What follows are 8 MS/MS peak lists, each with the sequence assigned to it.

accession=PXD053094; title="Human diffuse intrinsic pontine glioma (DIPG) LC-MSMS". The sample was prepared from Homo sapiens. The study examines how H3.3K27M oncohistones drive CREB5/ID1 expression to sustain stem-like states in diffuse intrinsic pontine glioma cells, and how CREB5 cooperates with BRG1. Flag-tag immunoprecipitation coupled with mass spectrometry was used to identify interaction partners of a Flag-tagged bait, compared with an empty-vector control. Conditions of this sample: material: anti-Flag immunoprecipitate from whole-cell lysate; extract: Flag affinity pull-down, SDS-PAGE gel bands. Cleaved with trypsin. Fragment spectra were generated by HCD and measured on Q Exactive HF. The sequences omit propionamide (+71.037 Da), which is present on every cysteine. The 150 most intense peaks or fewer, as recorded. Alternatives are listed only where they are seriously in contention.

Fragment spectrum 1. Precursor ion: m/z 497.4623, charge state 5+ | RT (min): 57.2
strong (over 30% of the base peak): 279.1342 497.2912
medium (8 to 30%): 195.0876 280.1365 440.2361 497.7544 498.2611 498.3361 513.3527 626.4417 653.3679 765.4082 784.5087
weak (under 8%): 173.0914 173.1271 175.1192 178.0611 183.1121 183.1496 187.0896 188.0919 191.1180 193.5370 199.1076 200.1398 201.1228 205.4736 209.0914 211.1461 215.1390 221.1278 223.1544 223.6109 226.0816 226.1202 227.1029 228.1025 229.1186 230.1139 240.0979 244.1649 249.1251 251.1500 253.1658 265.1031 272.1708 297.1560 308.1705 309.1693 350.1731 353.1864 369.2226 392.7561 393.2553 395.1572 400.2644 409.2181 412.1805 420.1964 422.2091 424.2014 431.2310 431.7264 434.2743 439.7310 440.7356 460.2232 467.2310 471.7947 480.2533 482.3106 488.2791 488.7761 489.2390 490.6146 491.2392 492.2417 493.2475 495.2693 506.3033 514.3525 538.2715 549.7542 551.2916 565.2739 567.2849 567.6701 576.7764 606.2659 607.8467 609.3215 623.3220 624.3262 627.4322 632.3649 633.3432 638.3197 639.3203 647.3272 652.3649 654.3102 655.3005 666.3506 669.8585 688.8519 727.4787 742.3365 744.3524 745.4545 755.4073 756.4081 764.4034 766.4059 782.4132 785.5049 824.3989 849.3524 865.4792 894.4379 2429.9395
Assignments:
244.16,y2
400.26,y3
513.35,y4
626.44,y5
727.48,y6
784.51,y7
392.76,y7++
471.79,y9++
607.85,y13++
195.09,b2
420.20,b4
491.24,b5
606.27,b6
849.35,b8
434.27,y8-H2O++
506.30,y10-H2O++
655.30,b13-NH3++
492.24,b5 M+1
514.35,y4 M+1
785.50,y7 M+1
Peptide call: GHPQADENLGHLGGASGTGTLLRPK (very high)
PTMs: none
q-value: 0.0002
Taxon: Homo sapiens
Order taken from the database: G1-H2, P3-Q4, E7-N8, L9-L12, G13-S16, G17-T18, P24-K25

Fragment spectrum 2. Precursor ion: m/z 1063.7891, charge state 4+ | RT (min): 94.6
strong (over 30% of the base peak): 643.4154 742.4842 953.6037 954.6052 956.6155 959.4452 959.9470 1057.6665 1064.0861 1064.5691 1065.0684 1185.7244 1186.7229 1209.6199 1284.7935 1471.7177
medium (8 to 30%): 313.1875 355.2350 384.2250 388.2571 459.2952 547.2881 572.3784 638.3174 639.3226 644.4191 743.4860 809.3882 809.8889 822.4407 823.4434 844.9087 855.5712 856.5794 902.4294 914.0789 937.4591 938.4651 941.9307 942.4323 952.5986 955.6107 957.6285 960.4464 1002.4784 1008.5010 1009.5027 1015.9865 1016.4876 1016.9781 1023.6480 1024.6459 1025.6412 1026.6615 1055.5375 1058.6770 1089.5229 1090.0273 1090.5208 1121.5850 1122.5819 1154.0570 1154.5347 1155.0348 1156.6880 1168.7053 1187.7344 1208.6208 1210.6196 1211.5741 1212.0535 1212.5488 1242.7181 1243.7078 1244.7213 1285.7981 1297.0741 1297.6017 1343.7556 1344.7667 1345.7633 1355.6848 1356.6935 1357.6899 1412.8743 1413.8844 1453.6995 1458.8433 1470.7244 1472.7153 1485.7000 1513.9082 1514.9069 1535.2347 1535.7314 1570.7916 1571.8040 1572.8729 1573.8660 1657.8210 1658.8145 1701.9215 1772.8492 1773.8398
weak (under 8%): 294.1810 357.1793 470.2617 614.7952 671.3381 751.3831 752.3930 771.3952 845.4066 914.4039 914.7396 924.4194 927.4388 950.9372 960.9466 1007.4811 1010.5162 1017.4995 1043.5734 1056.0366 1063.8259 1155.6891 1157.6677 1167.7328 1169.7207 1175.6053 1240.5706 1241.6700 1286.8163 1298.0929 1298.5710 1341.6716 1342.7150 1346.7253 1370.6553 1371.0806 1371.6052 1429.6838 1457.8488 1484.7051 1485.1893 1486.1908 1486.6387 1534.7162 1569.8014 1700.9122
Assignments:
388.26,y4
459.30,y5
572.38,y6
643.42,y7
742.48,y8
855.57,y9
956.62,y10
1057.67,y11
1185.72,y12
1284.79,y13
1513.91,y15
313.19,b3
384.23,b4
547.29,b5
614.80,b11++
1341.67,b12
671.34,b12++
809.39,b14++
844.91,b15++
959.45,b17++
1015.99,b18++
1089.52,b19++
1154.06,b20++
1168.71,y12-NH3
1470.72,b13-H2O
1471.72,b13-NH3
950.94,b17-NH3++
1007.48,b18-NH3++
355.24,internal VALA
644.42,y7 M+1
743.49,y8 M+1
809.89,b14++ M+1
845.41,b15++ M+1
856.58,y9 M+1
959.95,b17++ M+1
960.45,b17++ M+2
960.95,b17++ M+3
1016.49,b18++ M+1
1058.68,y11 M+1
1090.03,b19++ M+1
1090.52,b19++ M+2
1186.72,y12 M+1
1187.73,y12 M+2
1285.80,y13 M+1
1472.72,b13-NH3 M+1
1514.91,y15 M+1
Peptide call: AIQAYGM[Oxidation]KPHDIFEANDLFENGNM[Oxidation]TQVQTTLVALAGLAK (very high)
PTMs: oxidation on M7 and oxidation on M24
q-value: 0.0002
Taxon: Homo sapiens
Order taken from the database: A1-Q3, G6-D11, F13-E14, N16-D17, N21-M24, T25-Q26, G36-K39

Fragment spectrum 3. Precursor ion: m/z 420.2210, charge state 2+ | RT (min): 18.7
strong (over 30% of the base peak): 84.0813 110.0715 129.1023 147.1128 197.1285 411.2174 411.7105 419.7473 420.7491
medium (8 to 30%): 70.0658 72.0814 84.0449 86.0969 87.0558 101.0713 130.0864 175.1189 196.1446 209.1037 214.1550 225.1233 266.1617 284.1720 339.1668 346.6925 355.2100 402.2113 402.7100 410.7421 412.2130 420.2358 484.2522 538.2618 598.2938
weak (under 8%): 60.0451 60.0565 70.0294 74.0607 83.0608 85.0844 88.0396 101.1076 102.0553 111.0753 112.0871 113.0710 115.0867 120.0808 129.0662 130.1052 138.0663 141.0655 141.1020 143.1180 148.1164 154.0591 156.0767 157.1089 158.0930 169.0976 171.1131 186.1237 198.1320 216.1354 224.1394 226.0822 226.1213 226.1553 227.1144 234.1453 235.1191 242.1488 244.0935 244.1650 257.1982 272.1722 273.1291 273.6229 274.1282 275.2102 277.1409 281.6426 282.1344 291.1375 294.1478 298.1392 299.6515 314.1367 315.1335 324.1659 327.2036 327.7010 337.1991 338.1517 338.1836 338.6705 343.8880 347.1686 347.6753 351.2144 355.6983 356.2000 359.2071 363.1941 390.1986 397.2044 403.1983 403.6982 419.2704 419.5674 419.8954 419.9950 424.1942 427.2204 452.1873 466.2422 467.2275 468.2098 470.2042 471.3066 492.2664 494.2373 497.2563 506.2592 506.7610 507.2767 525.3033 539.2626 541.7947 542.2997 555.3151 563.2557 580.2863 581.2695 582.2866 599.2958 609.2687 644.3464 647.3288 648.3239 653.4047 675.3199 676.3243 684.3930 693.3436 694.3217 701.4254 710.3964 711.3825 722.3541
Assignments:
147.11,y1
284.17,y2
355.21,y3
484.25,y4
598.29,y5
299.65,y5++
711.38,y6
242.15,b2
347.17,b6++
129.10,y1-H2O
130.09,y1-NH3
266.16,y2-H2O
337.20,y3-H2O
466.24,y4-H2O
580.29,y5-H2O
581.27,y5-NH3
291.14,y5-NH3++
347.68,y6-NH3++
224.14,b2-H2O
225.12,b2-NH3
338.18,b3-H2O
339.17,b3-NH3
467.23,b4-H2O
468.21,b4-NH3
538.26,b5-H2O
675.32,b6-H2O
101.07,a1
214.16,a2
411.22,precursor-H2O++
411.71,precursor-NH3++
209.10,internal AH
226.08,internal NE-H2O
244.09,internal NE
452.19,internal NEAH
84.04,immonium E-H2O
84.08,immonium K-NH3
86.10,immonium L/I
87.06,immonium N
101.11,immonium K
102.06,immonium E
110.07,immonium H
85.08,immonium K-NH3 M+1
111.08,immonium H M+1
130.11,y1-H2O M+1
148.12,y1 M+1
412.21,precursor-NH3++ M+1
539.26,b5-H2O M+1
599.30,y5 M+1
676.32,b6-H2O M+1
Peptide call: QLNEAHK (very high)
PTMs: none
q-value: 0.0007
Taxon: Homo sapiens
Order taken from the database: none

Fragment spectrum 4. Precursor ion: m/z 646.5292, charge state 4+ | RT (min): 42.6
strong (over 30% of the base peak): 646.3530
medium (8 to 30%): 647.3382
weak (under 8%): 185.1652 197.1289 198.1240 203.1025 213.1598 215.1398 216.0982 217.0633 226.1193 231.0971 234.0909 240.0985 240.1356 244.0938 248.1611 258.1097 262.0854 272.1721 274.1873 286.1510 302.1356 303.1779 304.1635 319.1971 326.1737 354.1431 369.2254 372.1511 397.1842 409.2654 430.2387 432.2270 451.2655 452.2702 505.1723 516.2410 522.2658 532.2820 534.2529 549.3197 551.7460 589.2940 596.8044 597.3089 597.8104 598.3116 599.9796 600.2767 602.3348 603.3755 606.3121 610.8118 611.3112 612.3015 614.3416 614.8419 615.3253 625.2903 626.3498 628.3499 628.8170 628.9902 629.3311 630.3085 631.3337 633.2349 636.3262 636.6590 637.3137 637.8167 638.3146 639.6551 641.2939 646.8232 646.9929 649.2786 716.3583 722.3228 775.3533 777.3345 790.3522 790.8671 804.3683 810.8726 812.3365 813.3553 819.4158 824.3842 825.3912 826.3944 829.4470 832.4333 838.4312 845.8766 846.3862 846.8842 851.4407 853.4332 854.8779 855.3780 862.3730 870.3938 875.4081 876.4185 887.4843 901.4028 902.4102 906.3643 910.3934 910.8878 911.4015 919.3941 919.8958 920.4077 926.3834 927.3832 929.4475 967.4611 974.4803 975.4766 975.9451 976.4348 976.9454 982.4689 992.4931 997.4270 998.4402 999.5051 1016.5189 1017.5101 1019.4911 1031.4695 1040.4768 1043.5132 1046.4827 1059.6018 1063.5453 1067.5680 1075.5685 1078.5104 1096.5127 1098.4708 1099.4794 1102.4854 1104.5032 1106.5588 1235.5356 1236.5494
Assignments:
304.16,y2
534.25,y4
649.28,y5
812.34,y6
926.38,y7
997.43,y8
1098.47,y9
1235.54,y10
790.35,y13++
854.88,y14++
919.39,y15++
975.95,y16++
1104.50,y18++
262.09,b2
505.17,b4
633.23,b5
286.15,y2-H2O
516.24,y4-H2O
845.88,y14-H2O++
910.39,y15-H2O++
1031.47,y17-NH3++
234.09,a2
855.38,y14++ M+1
910.89,y15-H2O++ M+1
919.90,y15++ M+1
927.38,y7 M+1
1099.48,y9 M+1
1236.55,y10 M+1
Peptide call: SCNEQIEESEKHTANYDTEER (very high)
PTMs: only the fixed ones
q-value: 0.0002
Taxon: Homo sapiens
Order taken from the database: S1-C2, S9-K11, T18-E19, E20-R21

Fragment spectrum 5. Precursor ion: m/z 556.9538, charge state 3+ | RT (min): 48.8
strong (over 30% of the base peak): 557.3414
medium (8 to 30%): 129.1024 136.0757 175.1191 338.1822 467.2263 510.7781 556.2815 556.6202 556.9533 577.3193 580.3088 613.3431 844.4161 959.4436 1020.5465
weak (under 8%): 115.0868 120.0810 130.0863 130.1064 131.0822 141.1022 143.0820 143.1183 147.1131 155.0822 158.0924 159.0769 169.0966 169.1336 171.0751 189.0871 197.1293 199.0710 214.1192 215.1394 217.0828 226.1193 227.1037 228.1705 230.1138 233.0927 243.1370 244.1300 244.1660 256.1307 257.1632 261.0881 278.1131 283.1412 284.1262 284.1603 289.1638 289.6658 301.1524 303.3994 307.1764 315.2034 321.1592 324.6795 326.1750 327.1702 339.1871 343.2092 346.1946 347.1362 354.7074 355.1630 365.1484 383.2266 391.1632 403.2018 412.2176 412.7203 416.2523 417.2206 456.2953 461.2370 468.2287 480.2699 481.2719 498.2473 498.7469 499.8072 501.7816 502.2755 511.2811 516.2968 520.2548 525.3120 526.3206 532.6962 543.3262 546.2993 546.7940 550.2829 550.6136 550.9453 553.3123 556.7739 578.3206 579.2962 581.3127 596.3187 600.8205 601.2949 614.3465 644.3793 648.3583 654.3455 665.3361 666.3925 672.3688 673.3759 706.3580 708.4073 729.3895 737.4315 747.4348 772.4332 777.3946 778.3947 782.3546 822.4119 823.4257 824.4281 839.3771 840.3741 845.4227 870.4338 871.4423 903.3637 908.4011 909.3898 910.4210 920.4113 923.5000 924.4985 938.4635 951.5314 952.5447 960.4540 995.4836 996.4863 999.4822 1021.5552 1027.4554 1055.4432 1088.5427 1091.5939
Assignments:
147.11,y1
244.17,y2
315.20,y3
416.25,y4
553.31,y5
666.39,y6
737.43,y7
923.50,y9
1020.55,y10
510.78,y10++
1091.59,y11
546.30,y11++
278.11,b2
365.15,b3
129.10,y1-H2O
130.09,y1-NH3
501.78,y10-H2O++
261.09,b2-NH3
347.14,b3-H2O
556.95,precursor+++
214.12,internal AAA
226.12,internal APG
230.11,internal SAA
284.13,internal PGE
301.15,internal SAAA
355.16,internal APGE
136.08,immonium Y
130.11,y1-H2O M+1
511.28,y10++ M+1
924.50,y9 M+1
1021.56,y10 M+1
Peptide call: YNSAAAAPGEALHTAPK (very high)
PTMs: none
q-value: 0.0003
Taxon: Homo sapiens
Order taken from the database: Y1-N2, G9-E10

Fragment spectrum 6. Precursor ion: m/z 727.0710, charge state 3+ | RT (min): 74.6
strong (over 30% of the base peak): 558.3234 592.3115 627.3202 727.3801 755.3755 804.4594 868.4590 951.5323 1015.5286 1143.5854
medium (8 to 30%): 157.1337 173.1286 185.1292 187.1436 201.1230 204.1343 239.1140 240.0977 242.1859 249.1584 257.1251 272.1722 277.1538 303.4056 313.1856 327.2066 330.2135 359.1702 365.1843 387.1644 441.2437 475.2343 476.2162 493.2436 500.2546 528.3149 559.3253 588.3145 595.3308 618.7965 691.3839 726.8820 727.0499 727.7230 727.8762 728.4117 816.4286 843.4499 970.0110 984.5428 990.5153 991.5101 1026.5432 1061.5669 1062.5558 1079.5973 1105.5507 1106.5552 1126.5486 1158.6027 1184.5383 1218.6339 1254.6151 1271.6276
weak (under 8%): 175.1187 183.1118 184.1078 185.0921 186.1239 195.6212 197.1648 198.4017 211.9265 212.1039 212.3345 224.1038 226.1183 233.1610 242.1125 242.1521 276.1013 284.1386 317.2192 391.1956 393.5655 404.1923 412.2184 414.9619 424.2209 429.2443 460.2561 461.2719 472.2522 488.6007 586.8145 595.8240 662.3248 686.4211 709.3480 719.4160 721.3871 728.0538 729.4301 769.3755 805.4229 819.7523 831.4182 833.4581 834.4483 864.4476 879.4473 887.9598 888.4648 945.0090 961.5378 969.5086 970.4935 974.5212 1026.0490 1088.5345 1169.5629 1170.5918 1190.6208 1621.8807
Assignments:
204.13,y2
317.22,y3
461.27,y5
558.32,y6
843.45,y9
990.52,y10
1105.55,y11
1218.63,y12
831.42,y16++
887.96,y17++
592.31,y17+++
969.51,y18++
1026.05,y19++
242.19,b2
719.42,b6
833.46,b7
961.54,b8
595.33,b10++
1621.88,b14
186.12,y2-H2O
327.21,y7-H2O++
1088.53,y11-NH3
879.45,y17-NH3++
816.43,b7-NH3
586.81,b10-NH3++
721.39,precursor-NH3+++
559.33,y6 M+1
888.46,y17++ M+1
991.51,y10 M+1
1026.54,y19++ M+1
1106.56,y11 M+1
Peptide call: KLYLNSNKLDFDGLPSGIGK (high)
PTMs: none
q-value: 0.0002
Taxon: Homo sapiens
Order taken from the database: N5-S6, D12-L14, S16-G17, G19-K20

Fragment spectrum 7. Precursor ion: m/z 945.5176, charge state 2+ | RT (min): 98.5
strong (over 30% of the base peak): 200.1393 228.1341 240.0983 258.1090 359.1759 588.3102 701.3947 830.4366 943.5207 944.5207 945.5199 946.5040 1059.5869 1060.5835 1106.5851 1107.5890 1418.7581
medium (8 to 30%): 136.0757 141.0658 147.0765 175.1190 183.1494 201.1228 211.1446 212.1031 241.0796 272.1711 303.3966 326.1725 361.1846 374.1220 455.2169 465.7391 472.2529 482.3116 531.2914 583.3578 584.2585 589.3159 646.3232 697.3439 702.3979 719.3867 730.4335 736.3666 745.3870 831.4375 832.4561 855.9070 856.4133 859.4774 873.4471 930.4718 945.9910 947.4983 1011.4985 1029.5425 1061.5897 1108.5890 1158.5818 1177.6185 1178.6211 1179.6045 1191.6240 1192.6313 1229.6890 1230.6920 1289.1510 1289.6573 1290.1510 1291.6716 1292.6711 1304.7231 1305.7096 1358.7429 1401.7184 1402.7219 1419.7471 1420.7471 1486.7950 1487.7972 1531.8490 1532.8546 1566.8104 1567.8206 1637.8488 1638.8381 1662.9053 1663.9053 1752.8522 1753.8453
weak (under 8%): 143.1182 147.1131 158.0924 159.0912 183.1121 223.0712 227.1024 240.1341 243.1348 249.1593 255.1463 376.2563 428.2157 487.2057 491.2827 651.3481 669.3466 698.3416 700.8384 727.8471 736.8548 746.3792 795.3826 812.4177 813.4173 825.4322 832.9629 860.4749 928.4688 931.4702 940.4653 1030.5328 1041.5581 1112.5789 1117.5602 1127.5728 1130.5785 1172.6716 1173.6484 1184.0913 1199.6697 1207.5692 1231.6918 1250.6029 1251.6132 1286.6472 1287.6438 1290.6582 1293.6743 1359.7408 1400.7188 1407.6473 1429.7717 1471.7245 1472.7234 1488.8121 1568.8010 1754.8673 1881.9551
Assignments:
147.11,y1
376.26,y3
491.28,y4
719.39,y6
1060.58,y9
1191.62,y10
1304.72,y11
1418.76,y12
1531.85,y13
1662.91,y14
228.13,b2
359.18,b3
472.25,b4
830.44,b7
701.39,y6-H2O
1401.72,y12-NH3
812.42,b7-H2O
813.42,b7-NH3
200.14,a2
702.40,y6-H2O M+1
831.44,b7 M+1
1061.59,y9 M+1
1192.63,y10 M+1
1402.72,y12-NH3 M+1
1532.85,y13 M+1
1663.91,y14 M+1
Peptide call: NIMINLMDILEVDTKK (high)
PTMs: none
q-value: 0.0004
Taxon: Homo sapiens
Order taken from the database: N1-I2, D8-L10, E11-V12, T14-K15

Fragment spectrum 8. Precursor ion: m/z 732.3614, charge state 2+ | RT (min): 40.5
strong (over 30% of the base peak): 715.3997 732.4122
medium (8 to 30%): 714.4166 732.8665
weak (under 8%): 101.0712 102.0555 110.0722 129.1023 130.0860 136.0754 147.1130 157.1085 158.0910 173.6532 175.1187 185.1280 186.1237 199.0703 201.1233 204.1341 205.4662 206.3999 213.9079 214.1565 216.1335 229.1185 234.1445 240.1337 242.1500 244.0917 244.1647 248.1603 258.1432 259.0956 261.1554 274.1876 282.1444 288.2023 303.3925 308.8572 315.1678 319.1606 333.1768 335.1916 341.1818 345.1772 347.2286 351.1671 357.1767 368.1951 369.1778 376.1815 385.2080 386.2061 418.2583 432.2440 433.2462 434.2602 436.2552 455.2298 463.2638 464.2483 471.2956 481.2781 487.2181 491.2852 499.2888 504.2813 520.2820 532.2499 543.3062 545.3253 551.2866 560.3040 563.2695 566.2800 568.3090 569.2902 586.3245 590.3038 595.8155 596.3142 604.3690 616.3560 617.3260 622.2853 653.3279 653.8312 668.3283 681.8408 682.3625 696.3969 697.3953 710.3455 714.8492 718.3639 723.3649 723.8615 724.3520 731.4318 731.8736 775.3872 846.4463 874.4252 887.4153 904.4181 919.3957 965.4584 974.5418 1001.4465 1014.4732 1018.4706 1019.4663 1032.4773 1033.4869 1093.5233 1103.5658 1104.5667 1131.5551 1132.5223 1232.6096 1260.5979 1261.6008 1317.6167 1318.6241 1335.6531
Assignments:
147.11,y1
204.13,y2
333.18,y3
560.30,y5
345.18,y6++
874.43,y8
590.30,b5
718.36,b6
775.39,b7
1018.47,b9
1131.56,b10
566.28,b10++
1260.60,b11
1317.62,b12
129.10,y1-H2O
130.09,y1-NH3
186.12,y2-H2O
315.17,y3-H2O
1001.45,b9-NH3
622.29,b11-NH3++
1103.57,a10
1232.61,a11
723.36,precursor-H2O++
357.18,internal ENL
101.07,immonium Q
102.06,immonium E
723.86,precursor-H2O++ M+1
1019.47,b9 M+1
1104.57,a10 M+1
1261.60,b11 M+1
1318.62,b12 M+1
Peptide call: RFQASQGENLEGK (high)
PTMs: none
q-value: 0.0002
Taxon: Homo sapiens
Order taken from the database: R1-S5